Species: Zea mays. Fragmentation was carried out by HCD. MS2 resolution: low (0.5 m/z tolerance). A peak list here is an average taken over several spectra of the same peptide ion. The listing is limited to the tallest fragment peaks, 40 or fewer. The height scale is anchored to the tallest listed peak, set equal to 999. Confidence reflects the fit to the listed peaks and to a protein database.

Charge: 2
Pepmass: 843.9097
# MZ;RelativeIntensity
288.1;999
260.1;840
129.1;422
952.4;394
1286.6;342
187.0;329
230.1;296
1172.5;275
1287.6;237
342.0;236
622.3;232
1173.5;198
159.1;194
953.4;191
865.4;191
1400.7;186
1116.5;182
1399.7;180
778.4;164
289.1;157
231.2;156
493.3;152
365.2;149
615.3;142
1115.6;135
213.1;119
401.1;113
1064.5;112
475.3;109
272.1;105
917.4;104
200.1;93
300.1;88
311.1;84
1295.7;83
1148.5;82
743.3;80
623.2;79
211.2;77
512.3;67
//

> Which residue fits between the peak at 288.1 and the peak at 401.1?
The match is leucine or isoleucine (L/I): gap 113.0, residue mass 113.1.

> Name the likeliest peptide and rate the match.
TWLNGYSSGVEQAFK
Estimated confidence: 0.99

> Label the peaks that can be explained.
129.1 (y1-H2O) | 159.1 (imm(W)) | 260.1 (a2) | 288.1 (b2) | 365.2 (y3) | 401.1 (b3) | 475.3 (y4-H2O) | 493.3 (y4) | 622.3 (y5) | 623.2 (y5 M+1) | 778.4 (y7) | 865.4 (y8) | 952.4 (y9) | 953.4 (y9 M+1) | 1115.6 (y10) | 1172.5 (y11) | 1173.5 (y11 M+1) | 1286.6 (y12) | 1287.6 (y12 M+1) | 1399.7 (y13) | 1400.7 (y13 M+1)